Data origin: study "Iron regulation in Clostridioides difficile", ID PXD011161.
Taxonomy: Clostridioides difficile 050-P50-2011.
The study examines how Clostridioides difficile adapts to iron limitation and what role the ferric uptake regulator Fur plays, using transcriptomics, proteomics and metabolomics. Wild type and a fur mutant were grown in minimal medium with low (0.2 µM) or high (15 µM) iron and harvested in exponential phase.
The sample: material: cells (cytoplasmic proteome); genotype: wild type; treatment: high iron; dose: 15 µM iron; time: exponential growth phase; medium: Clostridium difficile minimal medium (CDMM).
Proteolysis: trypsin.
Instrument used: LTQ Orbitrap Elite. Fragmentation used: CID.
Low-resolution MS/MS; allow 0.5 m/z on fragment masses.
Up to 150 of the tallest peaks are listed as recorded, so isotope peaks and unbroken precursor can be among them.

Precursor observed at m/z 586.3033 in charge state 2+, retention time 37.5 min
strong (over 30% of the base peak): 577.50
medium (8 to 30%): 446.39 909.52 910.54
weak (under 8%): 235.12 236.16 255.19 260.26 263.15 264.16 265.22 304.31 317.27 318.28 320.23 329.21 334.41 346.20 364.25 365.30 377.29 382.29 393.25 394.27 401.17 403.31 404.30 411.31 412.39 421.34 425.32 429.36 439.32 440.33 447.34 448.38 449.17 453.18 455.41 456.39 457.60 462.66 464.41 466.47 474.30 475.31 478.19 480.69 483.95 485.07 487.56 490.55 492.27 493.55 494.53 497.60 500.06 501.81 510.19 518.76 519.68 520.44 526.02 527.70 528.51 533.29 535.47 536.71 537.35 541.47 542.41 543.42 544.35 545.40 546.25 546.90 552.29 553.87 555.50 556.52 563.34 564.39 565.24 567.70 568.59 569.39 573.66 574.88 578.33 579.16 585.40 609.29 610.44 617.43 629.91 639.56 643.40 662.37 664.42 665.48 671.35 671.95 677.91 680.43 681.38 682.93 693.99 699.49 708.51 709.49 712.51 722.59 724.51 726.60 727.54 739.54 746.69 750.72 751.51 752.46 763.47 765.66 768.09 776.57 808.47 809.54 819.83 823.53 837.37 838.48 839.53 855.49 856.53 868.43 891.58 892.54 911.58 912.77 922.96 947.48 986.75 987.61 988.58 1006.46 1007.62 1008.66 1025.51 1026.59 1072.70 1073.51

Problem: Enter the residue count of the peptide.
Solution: Number of residues: 11.

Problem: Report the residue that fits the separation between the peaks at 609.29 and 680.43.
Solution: That is a gap of 71.14, so it matches alanine (A) (residue mass 71.04).

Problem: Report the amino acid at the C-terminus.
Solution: Lysine, K.

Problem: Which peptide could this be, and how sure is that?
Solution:
1. VYTGAAYEGIK	0.99

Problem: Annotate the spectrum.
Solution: a2 = 235.12; b2 = 263.15; y4 = 446.39; y4 M+1 = 447.34; y9++ = 455.41; b6 = 563.34; b6 M+1 = 564.39; p-H2O++ = 577.50; y5 = 609.29; y5 M+1 = 610.44; y6 = 680.43; y6 M+1 = 681.38; y7 = 751.51; y7 M+1 = 752.46; y8 = 808.47; y8 M+1 = 809.54; y9 = 909.52; y9 M+1 = 910.54

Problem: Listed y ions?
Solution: y4, y5, y6, y7, y8 and y9.

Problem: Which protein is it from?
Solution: Membrane protein (KRM00_003069, A0A2S1QI08), residues 270 to 280; number of other genes with the same peptide: 5.

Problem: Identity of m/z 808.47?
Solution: m/z 808.47 corresponds to y8, i.e. the last 8 residues (GAAYEGIK), charge 1+.